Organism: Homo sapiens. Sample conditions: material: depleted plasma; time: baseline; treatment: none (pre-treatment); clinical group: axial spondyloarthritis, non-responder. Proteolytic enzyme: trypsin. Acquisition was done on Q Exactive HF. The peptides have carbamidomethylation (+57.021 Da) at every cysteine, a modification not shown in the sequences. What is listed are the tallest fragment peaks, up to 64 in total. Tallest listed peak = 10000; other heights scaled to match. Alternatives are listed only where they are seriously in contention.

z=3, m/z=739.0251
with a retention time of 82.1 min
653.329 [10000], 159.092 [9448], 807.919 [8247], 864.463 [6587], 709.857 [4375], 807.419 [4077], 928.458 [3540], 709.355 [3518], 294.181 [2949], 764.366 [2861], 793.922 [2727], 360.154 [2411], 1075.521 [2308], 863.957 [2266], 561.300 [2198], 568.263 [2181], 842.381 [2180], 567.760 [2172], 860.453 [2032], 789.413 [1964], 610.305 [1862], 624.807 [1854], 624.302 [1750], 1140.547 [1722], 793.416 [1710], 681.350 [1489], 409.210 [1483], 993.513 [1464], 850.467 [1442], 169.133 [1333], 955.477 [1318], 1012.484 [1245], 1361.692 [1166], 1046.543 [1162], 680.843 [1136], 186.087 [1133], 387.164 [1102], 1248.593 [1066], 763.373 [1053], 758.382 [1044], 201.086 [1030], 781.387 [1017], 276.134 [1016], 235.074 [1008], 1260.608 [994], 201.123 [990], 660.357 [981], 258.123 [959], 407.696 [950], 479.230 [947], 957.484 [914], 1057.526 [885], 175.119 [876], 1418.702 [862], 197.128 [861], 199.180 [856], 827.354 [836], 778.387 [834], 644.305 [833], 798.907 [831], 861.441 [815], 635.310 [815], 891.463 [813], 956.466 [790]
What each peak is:
mz,ion
294.18,y2
409.21,y3
653.33,y5
781.39,y6
928.46,y7
1075.52,y8
1260.61,y10
891.46,y15++
235.07,b2
842.38,b8
955.48,b9
1012.48,b10
1140.55,b11
644.31,b12++
635.31,y5-H2O
763.37,y6-H2O
764.37,y6-NH3
1057.53,y8-H2O
778.39,b8-CH4SO
360.15,int. PFD
Likeliest peptide: M[Oxidation]SAQTHGLLGQFFQPFDFK
Certainty: secure
Modifications: oxidation on M1
Formula: C103H147N25O28S
Matched intensity: 32%
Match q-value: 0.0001
Protein: Inter-alpha-trypsin inhibitor heavy chain H3 (ITIH3, Q06033)
Protein positions: 802-820
Residues whose order the peaks leave open: M1-S2, A3-Q4, T5-L8, P15-F16, F18-K19